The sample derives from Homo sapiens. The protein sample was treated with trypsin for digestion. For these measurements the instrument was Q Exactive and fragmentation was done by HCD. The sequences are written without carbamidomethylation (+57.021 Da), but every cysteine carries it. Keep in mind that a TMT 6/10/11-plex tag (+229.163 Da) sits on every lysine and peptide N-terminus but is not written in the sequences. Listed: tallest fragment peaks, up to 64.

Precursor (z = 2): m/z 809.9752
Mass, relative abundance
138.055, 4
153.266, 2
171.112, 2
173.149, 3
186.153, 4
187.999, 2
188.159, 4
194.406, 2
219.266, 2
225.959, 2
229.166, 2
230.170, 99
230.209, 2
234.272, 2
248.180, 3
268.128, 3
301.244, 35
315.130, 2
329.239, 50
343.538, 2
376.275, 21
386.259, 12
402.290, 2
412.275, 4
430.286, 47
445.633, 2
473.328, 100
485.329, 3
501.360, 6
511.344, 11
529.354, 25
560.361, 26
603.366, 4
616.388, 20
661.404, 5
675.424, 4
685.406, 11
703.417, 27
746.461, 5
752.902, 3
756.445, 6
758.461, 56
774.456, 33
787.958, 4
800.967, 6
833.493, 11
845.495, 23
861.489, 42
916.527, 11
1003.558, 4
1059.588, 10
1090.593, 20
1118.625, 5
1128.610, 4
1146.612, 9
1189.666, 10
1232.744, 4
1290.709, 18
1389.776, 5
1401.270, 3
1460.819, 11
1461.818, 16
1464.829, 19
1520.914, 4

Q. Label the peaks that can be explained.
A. y1 +K 376.275 | y2 +P 473.328 | y3 +S 560.361 | y4 +T 661.404 | y5 +P 758.461 | y6 +S 845.495 | y7 +A 916.527 | y8 +S 1003.558 | y9 +S 1090.593 | y10 +V 1189.666 | y11 +T 1290.709 | b1 +V 329.239 | b2 +T 430.286 | b3 +V 529.354 | b4 +S 616.388 | b5 +S 703.417 | b6 +A 774.456 | b7 +S 861.489 | b9 +PT 1059.588 | b10 +S 1146.612 | b2-H2O 412.275 | b3-H2O 511.344 | b5-H2O 685.406 | b6-H2O 756.445 | b10-H2O 1128.610 | a1 301.244 | a2 402.290 | a3 501.360 | a5 675.424 | a6 746.461 | a7 833.493 | a10 1118.625 | parent-H2O^2 800.967 | cleaved tag 230.170

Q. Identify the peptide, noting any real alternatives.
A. VTVSSASPTSPK
Confidence: 0.99

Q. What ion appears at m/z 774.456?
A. The ion b6 gives the peak at m/z 774.456; it corresponds to the first 6 residues (VTVSSA), charge 1+.

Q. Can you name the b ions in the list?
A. b1, b2, b3, b4, b5, b6, b7, b9 and b10.

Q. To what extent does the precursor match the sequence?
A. The calculated m/z equals 809.9744; accordingly, the error equals +0.9 ppm.